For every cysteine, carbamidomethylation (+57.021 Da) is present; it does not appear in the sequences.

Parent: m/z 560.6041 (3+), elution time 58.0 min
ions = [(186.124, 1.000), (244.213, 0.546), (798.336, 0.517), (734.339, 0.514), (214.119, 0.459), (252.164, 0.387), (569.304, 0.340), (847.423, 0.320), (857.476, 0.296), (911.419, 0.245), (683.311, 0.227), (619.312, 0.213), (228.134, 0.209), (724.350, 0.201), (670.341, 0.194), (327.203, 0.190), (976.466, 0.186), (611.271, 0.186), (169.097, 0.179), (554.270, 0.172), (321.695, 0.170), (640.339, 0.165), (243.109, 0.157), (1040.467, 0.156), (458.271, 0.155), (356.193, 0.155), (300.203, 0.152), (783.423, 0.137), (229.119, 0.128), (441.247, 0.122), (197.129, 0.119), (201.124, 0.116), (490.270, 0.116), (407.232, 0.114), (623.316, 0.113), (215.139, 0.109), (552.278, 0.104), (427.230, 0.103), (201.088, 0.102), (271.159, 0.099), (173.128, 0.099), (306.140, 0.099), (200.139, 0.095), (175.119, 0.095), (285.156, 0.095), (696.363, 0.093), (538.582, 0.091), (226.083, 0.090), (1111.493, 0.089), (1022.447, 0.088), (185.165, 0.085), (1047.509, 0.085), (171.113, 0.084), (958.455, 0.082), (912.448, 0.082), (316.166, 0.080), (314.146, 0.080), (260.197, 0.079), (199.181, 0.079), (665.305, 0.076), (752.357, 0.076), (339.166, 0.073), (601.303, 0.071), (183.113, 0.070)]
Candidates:
* NVLNQAELDEM[+15.9949]M[+15.9949]IK - firm
Modified residues: oxidation on M11 and oxidation on M12
Formula: C69H118N18O26S2
Monoisotopic mass: 1678.7906 Da
Explained intensity: 63%
Backbone bonds with an ion: 11 of 13
From protein: Enolase 1 (ENO, P51555)
Protein positions: 81-94
Measured neutral mass: 1678.790 Da
Stretches of unproven order: N1-V2, I13-K14
Identified fragments:
- 186.12: a2
- 200.14: internal LN-CO
- 201.09: internal AE
- 201.12: internal LD-CO
- 214.12: b2
- 228.13: internal LN
- 229.12: internal LD
- 243.11: internal NQ
- 260.20: y2
- 314.15: internal NQA
- 327.20: b3
- 356.19: internal LNQ
- 407.23: y3
- 427.23: internal LNQA
- 441.25: b4
- 490.27: y4-CH4SO
- 552.28: b5-NH3
- 554.27: y4
- 569.30: b5
- 611.27: y10-H2O^2+
- 619.31: y5-CH4SO
- 623.32: b6-NH3
- 640.34: b6
- 665.31: y5-H2O
- 683.31: y5
- 734.34: y6-CH4SO
- 752.36: b7-NH3
- 798.34: y6
- 847.42: y7-CH4SO
- 911.42: y7
- 976.47: y8-CH4SO
- 1022.45: y8-H2O
- 1040.47: y8
- 1047.51: y9-CH4SO
- 1111.49: y9

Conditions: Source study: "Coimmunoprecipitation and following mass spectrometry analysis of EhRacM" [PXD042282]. Sample species: Entamoeba histolytica HM-1:IMSS. Experimental condition: strain: HM-1:IMSS; material: trophozoites; genotype: HA-EhRacM overexpression; treatment: DSP crosslinking; medium: BIS medium; extract: anti-HA co-immunoprecipitation eluate. Peptides were generated by digestion with trypsin. These spectra were measured on Orbitrap Fusion Lumos.